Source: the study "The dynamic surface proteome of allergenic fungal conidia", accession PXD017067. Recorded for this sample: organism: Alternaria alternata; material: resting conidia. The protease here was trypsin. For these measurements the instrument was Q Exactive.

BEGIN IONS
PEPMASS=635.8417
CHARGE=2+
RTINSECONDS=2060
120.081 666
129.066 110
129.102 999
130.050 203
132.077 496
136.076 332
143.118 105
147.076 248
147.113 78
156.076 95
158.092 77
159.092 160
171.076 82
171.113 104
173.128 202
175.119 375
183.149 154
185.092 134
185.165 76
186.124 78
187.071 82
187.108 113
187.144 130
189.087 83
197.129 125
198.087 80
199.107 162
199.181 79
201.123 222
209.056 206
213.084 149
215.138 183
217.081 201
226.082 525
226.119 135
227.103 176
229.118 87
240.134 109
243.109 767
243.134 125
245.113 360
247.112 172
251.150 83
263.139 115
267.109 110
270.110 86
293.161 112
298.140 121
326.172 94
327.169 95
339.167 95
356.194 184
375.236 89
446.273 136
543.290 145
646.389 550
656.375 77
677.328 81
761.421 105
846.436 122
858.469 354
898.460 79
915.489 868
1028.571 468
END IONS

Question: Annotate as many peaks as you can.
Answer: 175.119 [y1 +R], 375.236 [y3 +SL], 446.273 [y4 +A], 646.389 [y6 +SL], 761.421 [y7 +D], 858.469 [y8 +P], 915.489 [y9 +G], 1028.571 [y10 +L], 243.109 [b2 +NQ], 356.194 [b3 +L], 158.092 [y1-NH3], 898.460 [y9-NH3], 226.082 [b2-NH3], 339.167 [b3-NH3], 270.110 [GPD internal]

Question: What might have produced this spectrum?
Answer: NQLGPDSLASLR
Confidence: confident

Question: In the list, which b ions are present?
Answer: b2 and b3.

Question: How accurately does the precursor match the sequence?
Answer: Calculated m/z: 635.8411; error: +0.9 ppm.

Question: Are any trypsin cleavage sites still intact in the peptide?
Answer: No missed cleavages.